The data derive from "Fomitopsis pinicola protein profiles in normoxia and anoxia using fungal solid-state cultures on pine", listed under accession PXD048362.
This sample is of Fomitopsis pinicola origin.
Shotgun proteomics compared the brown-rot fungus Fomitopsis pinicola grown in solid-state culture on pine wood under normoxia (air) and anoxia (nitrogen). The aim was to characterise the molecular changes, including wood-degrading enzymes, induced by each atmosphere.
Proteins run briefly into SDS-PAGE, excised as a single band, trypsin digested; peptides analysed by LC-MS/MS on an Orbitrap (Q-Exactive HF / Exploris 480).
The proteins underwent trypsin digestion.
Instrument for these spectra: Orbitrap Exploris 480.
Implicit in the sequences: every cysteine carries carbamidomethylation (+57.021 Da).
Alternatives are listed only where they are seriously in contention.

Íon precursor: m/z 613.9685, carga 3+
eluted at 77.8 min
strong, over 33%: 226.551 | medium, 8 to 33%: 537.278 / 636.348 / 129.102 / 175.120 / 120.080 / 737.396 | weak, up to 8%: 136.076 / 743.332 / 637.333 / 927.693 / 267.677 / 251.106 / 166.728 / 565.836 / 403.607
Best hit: EASVKDMVDQTVSAFGR
Confidence: fairly confident
Other possibilities: none in contention
Mods: none
Formula: C77H126N22O28S
Mass error: +0.2 ppm
Backbone bonds with an ion: 4 of 16
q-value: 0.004
Observed mass: 1838.884 Da
Order taken from the database: E1-Q10, S13-G16
Matched peaks: y_1 = 175.120 | y_5 = 537.278 | y_6 = 636.348 | y_7 = 737.396 | b_7-H2O = 743.332 | imm(F) = 120.080